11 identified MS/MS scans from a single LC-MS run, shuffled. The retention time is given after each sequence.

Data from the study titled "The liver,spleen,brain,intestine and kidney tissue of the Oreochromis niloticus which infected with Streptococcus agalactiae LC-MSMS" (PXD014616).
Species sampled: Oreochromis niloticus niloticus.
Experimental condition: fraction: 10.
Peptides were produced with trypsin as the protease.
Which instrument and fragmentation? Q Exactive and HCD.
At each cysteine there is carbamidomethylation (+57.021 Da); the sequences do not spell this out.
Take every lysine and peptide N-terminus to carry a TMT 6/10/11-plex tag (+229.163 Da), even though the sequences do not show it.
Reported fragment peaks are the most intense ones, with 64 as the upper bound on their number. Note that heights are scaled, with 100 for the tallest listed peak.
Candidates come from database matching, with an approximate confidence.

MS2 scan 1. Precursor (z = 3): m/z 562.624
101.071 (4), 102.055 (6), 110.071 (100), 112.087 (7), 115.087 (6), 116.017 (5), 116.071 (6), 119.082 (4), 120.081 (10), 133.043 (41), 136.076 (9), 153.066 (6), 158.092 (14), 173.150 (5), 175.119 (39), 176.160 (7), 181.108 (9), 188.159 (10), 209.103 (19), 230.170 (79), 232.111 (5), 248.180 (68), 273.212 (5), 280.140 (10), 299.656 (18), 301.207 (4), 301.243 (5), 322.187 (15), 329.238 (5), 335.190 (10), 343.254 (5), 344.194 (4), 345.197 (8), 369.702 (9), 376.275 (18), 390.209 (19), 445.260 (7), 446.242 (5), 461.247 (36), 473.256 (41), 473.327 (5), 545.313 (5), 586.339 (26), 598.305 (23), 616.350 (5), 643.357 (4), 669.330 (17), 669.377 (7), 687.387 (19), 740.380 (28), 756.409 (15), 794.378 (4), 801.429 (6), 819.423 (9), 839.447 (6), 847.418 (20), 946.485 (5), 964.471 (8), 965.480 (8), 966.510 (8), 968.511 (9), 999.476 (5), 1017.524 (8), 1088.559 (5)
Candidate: GGELTCVAAHAGGTR (99%)
Marked peaks: 175.119 is y1; 390.209 is y4; 461.247 is y5; 598.305 is y6; 299.656 is y6^2; 740.380 is y8; 839.447 is y9; 999.476 is y10; 473.256 is b3; 586.339 is b4; 687.387 is b5; 847.418 is b6; 946.485 is b7; 1017.524 is b8; 1088.559 is b9; 158.092 is y1-NH3; 669.377 is b5-H2O; 445.260 is a3; 819.423 is a6; 181.108 is internal AH-CO; 209.103 is internal AH; 280.140 is internal AAH; 102.055 is E immonium; 110.071 is H immonium; 112.087 is R-NH3 immonium; 133.043 is C(cam) immonium; 230.170 is whole tag
RT (min): 33.1

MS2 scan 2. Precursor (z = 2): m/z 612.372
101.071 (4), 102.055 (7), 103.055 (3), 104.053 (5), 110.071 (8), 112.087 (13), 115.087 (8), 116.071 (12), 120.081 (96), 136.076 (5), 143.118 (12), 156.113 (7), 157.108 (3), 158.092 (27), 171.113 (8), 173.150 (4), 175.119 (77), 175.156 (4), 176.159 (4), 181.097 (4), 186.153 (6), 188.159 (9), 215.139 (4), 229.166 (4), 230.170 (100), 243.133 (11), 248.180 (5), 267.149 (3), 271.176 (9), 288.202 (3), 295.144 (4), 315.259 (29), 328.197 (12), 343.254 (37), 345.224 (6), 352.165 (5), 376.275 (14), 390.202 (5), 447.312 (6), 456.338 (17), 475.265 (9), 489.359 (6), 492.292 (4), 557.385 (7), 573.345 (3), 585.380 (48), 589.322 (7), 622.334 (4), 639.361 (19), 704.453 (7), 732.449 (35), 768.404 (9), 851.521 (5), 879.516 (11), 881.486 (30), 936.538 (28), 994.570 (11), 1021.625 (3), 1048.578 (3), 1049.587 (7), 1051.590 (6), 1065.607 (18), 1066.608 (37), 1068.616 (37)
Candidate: ILEFFGLR (99%)
Marked peaks: 175.119 is y1; 288.202 is y2; 345.224 is y3; 492.292 is y4; 639.361 is y5; 768.404 is y6; 881.486 is y7; 343.254 is b1; 456.338 is b2; 585.380 is b3; 732.449 is b4; 879.516 is b5; 936.538 is b6; 157.108 is y1-H2O; 158.092 is y1-NH3; 271.176 is y2-NH3; 328.197 is y3-NH3; 475.265 is y4-NH3; 622.334 is y5-NH3; 315.259 is a1; 557.385 is a3; 704.453 is a4; 851.521 is a5; 143.118 is internal GL-CO; 171.113 is internal GL; 215.139 is internal LE-CO; 243.133 is internal LE; 267.149 is internal FF-CO; 295.144 is internal FF; 352.165 is internal FFG; 390.202 is internal LEF; 102.055 is E immonium; 112.087 is R-NH3 immonium; 120.081 is F immonium; 230.170 is whole tag
RT (min): 89.8

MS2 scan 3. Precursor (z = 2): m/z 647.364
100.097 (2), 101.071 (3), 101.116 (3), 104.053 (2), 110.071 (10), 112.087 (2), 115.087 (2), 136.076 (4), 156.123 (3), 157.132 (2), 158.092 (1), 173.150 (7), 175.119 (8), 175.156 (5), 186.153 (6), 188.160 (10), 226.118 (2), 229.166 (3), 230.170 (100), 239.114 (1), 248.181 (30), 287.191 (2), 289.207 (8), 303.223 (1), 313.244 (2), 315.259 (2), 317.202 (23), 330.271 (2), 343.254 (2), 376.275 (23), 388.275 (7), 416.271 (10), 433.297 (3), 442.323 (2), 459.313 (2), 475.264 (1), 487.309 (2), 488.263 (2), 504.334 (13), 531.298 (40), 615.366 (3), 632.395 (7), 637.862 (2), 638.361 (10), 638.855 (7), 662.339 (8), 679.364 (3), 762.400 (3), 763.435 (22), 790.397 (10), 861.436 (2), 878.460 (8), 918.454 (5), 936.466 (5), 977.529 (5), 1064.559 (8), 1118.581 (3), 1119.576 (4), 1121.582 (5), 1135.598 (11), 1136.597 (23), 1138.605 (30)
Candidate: SVDMQQK (99%)
Marked peaks: 376.275 is y1; 504.334 is y2; 632.395 is y3; 763.435 is y4; 878.460 is y5; 977.529 is y6; 317.202 is b1; 416.271 is b2; 531.298 is b3; 662.339 is b4; 790.397 is b5; 918.454 is b6; 487.309 is y2-NH3; 615.366 is y3-NH3; 861.436 is y5-NH3; 289.207 is a1; 388.275 is a2; 762.400 is a5; 638.361 is p-H2O^2; 638.855 is p-NH3^2; 101.071 is Q immonium; 104.053 is M immonium; 230.170 is whole tag
RT (min): 31.6

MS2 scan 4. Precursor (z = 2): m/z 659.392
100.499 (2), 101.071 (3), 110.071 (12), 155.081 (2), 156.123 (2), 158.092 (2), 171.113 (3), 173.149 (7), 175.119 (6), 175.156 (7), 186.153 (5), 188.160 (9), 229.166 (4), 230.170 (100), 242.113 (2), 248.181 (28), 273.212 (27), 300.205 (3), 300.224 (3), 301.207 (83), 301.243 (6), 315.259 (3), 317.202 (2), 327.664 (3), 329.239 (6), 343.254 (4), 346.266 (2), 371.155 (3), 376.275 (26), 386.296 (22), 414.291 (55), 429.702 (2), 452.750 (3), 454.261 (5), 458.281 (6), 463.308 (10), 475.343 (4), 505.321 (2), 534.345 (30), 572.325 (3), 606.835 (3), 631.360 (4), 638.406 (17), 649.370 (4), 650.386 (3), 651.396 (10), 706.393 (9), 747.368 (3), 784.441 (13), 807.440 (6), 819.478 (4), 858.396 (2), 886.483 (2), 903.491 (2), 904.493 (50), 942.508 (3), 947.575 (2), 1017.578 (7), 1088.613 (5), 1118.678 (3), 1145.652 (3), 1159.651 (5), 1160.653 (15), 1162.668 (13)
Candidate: ALPTGDASK (99%)
Marked peaks: 376.275 is y1; 463.308 is y2; 534.345 is y3; 649.370 is y4; 706.393 is y5; 807.440 is y6; 904.493 is y7; 452.750 is y7^2; 1017.578 is y8; 301.207 is b1; 414.291 is b2; 784.441 is b6; 942.508 is b8; 631.360 is y4-H2O; 886.483 is y7-H2O; 651.396 is b5-H2O; 273.212 is a1; 386.296 is a2; 650.386 is p-H2O^2; 371.155 is internal PTGD; 230.170 is whole tag
RT (min): 35.5

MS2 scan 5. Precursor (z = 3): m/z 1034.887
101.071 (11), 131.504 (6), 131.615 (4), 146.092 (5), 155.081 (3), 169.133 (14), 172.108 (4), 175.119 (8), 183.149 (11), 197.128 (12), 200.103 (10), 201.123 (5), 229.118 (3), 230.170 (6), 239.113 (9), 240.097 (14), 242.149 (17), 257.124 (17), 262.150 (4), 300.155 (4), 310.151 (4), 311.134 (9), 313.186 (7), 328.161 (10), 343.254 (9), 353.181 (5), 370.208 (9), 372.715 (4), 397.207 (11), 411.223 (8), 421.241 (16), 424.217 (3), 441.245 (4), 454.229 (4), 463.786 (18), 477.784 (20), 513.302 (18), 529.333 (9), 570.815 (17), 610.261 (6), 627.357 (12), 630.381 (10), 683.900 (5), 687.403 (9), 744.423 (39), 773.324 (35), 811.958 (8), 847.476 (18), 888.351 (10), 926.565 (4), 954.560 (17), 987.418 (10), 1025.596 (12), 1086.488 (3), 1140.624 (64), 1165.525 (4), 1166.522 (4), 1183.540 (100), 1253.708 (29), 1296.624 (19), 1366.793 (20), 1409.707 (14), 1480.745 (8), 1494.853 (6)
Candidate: LWTGGPIADILQQALLPVVDYSTCSR (99%)
Marked peaks: 175.119 is y1; 262.150 is y2; 610.261 is y5; 773.324 is y6; 888.351 is y7; 987.418 is y8; 1086.488 is y9; 1183.540 is y10; 1296.624 is y11; 1409.707 is y12; 1480.745 is y13; 343.254 is b1; 529.333 is b2; 630.381 is b3; 687.403 is b4; 744.423 is b5; 954.560 is b7; 1025.596 is b8; 1140.624 is b9; 1253.708 is b10; 1366.793 is b11; 1494.853 is b12; 1165.525 is y10-H2O; 1166.522 is y10-NH3; 926.565 is a7; 155.081 is internal GP; 169.133 is internal PV-CO; 172.108 is internal QA-CO; 197.128 is internal PV; 200.103 is internal QA; 201.123 is internal DI-CO; 229.118 is internal DI; 242.149 is internal LQ; 257.124 is internal QQ; 300.155 is internal IAD; 313.186 is internal QAL; 328.161 is internal QQA; 370.208 is internal LQQ; 397.207 is internal PIAD; 411.223 is internal PVVD; 441.245 is internal LQQA; 101.071 is Q immonium; 230.170 is whole tag
RT (min): 94.9

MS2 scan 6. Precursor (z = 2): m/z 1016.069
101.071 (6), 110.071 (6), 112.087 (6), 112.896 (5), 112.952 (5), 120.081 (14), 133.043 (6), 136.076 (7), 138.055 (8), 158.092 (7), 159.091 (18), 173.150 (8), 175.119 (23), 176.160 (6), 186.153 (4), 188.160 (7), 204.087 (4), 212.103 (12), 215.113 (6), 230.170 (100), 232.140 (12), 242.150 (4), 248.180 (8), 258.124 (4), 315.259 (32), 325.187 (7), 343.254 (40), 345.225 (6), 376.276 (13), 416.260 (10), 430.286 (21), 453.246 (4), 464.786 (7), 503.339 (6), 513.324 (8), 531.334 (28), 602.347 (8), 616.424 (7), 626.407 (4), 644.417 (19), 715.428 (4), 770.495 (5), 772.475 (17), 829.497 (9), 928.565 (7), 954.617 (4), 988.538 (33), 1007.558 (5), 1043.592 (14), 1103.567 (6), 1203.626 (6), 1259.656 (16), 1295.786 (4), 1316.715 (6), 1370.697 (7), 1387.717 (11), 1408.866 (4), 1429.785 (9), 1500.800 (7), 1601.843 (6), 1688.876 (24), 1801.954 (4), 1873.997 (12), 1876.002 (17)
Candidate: ISTIQGVDCLLWAIGR (99%)
Marked peaks: 175.119 is y1; 232.140 is y2; 345.225 is y3; 416.260 is y4; 715.428 is y6; 988.538 is y8; 1103.567 is y9; 1259.656 is y11; 1387.717 is y12; 1500.800 is y13; 1601.843 is y14; 1688.876 is y15; 343.254 is b1; 430.286 is b2; 531.334 is b3; 644.417 is b4; 772.475 is b5; 829.497 is b6; 928.565 is b7; 1043.592 is b8; 1203.626 is b9; 1316.715 is b10; 1429.785 is b11; 158.092 is y1-NH3; 215.113 is y2-NH3; 1370.697 is y12-NH3; 513.324 is b3-H2O; 626.407 is b4-H2O; 315.259 is a1; 503.339 is a3; 616.424 is a4; 1007.558 is p-NH3^2; 242.150 is internal IQ; 258.124 is internal WA; 101.071 is Q immonium; 112.087 is R-NH3 immonium; 133.043 is C(cam) immonium; 159.091 is W immonium; 230.170 is whole tag
RT (min): 91.4

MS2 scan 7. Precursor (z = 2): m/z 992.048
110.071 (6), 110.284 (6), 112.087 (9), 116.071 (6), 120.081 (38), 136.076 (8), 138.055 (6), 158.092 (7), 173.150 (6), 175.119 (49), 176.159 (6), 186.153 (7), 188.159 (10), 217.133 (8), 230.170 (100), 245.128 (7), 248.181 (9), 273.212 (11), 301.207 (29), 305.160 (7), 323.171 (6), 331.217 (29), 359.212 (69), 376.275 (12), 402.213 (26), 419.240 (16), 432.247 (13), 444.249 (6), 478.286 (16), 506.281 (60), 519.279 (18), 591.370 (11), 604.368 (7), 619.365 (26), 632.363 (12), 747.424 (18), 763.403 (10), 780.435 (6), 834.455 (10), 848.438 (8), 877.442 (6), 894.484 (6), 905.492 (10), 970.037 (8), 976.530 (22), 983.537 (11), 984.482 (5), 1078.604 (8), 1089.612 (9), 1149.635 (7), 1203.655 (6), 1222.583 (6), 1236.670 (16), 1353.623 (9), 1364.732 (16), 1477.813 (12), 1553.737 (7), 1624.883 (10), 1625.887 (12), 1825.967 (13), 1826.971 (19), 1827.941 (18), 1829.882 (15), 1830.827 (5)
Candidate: EFIQSAAINFLTPFR (99%)
Marked peaks: 175.119 is y1; 419.240 is y3; 780.435 is y6; 894.484 is y7; 1078.604 is y9; 1149.635 is y10; 1236.670 is y11; 1364.732 is y12; 1477.813 is y13; 1624.883 is y14; 359.212 is b1; 506.281 is b2; 619.365 is b3; 747.424 is b4; 834.455 is b5; 905.492 is b6; 976.530 is b7; 1089.612 is b8; 1203.655 is b9; 158.092 is y1-NH3; 305.160 is y2-NH3; 402.213 is y3-NH3; 331.217 is a1; 478.286 is a2; 591.370 is a3; 983.537 is p-NH3^2; 217.133 is internal PF-CO; 245.128 is internal PF; 112.087 is R-NH3 immonium; 120.081 is F immonium; 230.170 is whole tag; 1625.887 is y14 isotope
RT (min): 90.3

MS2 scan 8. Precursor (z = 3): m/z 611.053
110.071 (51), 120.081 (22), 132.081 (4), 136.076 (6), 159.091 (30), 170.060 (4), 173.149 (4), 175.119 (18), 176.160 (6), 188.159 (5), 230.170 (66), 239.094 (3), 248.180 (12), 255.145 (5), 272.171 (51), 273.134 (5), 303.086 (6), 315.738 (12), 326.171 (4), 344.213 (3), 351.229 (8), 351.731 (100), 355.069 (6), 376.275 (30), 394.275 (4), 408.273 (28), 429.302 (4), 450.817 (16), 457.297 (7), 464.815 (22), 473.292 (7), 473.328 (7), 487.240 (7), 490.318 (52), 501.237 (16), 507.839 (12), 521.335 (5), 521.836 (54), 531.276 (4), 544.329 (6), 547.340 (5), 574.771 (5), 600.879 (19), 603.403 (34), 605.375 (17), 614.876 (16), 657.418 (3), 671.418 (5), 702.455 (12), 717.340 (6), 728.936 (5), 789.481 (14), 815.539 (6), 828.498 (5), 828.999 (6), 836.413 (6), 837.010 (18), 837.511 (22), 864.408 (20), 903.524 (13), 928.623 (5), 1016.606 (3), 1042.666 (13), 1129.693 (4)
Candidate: KDLLNWLNK (99%)
Marked peaks: 376.275 is y1; 490.318 is y2; 603.403 is y3; 789.481 is y4; 903.524 is y5; 1016.606 is y6; 1129.693 is y7; 702.455 is b2; 351.731 is b2^2; 815.539 is b3; 408.273 is b3^2; 928.623 is b4; 464.815 is b4^2; 1042.666 is b5; 521.836 is b5^2; 614.876 is b6^2; 671.418 is b7^2; 473.292 is y2-NH3; 605.375 is p-NH3^3; 159.091 is W immonium; 230.170 is whole tag
RT (min): 76.6

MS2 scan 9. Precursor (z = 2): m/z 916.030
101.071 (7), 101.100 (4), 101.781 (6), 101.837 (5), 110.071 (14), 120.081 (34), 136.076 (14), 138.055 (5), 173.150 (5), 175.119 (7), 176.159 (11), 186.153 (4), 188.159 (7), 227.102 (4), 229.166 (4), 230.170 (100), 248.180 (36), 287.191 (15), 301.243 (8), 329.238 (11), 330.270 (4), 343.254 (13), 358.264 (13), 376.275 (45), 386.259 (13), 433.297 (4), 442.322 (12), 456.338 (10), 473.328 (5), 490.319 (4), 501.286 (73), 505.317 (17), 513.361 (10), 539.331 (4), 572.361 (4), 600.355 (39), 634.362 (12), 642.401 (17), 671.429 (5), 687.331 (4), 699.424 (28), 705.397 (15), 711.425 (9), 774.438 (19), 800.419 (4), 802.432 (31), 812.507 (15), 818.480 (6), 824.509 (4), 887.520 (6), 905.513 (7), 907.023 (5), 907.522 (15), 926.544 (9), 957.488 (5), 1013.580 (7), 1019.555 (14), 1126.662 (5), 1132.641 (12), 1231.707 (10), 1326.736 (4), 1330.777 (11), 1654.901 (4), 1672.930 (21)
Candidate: GVDVVLNSLAEEK (99%)
Marked peaks: 376.275 is y1; 505.317 is y2; 634.362 is y3; 705.397 is y4; 818.480 is y5; 905.513 is y6; 1019.555 is y7; 1132.641 is y8; 1231.707 is y9; 1330.777 is y10; 287.191 is b1; 386.259 is b2; 501.286 is b3; 600.355 is b4; 699.424 is b5; 812.507 is b6; 926.544 is b7; 1013.580 is b8; 1126.662 is b9; 1326.736 is b11; 358.264 is a2; 572.361 is a4; 671.429 is a5; 907.023 is p-H2O^2; 907.522 is p-NH3^2; 230.170 is whole tag
RT (min): 77.5

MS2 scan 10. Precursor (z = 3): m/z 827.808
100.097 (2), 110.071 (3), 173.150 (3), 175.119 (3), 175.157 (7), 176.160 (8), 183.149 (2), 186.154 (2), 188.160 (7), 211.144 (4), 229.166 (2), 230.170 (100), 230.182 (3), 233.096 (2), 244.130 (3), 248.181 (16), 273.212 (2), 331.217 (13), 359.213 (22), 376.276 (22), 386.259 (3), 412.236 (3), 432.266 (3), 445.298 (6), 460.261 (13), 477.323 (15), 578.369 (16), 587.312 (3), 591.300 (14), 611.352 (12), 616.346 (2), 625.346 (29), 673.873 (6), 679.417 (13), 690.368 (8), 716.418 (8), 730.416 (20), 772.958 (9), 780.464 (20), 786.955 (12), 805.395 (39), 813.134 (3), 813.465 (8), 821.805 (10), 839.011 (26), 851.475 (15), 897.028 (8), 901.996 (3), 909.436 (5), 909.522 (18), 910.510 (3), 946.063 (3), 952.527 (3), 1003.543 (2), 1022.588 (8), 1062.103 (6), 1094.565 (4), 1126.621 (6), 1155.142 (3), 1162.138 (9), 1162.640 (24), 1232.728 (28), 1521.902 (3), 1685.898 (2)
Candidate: ETMVDSKPLIETTTTK (99%)
Marked peaks: 376.276 is y1; 477.323 is y2; 578.369 is y3; 679.417 is y4; 780.464 is y5; 1022.588 is y7; 1232.728 is y9; 839.011 is y11^2; 946.063 is y13^2; 1062.103 is y15^2; 359.213 is b1; 460.261 is b2; 591.300 is b3; 690.368 is b4; 805.395 is b5; 625.346 is b7^2; 673.873 is b8^2; 730.416 is b9^2; 786.955 is b10^2; 851.475 is b11^2; 901.996 is b12^2; 952.527 is b13^2; 616.346 is b7-H2O^2; 331.217 is a1; 432.266 is a2; 821.805 is p-H2O^3; 183.149 is internal PL-CO; 211.144 is internal PL; 233.096 is internal TM; 445.298 is internal SK; 230.170 is whole tag
RT (min): 53.2

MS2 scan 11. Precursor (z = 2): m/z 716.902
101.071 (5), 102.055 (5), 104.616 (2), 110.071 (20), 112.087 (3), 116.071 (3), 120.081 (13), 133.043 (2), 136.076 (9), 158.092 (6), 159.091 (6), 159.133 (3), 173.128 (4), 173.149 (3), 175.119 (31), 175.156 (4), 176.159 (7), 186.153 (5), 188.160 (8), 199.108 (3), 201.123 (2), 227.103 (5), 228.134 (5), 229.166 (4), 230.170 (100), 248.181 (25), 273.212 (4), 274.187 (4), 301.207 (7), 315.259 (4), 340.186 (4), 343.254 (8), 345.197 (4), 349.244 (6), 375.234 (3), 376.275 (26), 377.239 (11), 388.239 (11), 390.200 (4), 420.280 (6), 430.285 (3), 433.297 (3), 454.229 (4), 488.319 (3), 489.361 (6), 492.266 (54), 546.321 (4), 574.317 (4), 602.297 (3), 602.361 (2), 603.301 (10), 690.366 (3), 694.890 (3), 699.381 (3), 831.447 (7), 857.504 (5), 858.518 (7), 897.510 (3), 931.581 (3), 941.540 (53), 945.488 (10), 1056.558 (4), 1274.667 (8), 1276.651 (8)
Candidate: FDPELNITVR (99%)
Marked peaks: 175.119 is y1; 274.187 is y2; 375.234 is y3; 488.319 is y4; 602.361 is y5; 941.540 is y8; 377.239 is b1; 492.266 is b2; 831.447 is b5; 945.488 is b6; 158.092 is y1-NH3; 349.244 is a1; 340.186 is internal PEL; 454.229 is internal PELN; 102.055 is E immonium; 112.087 is R-NH3 immonium; 120.081 is F immonium; 230.170 is whole tag
RT (min): 65.7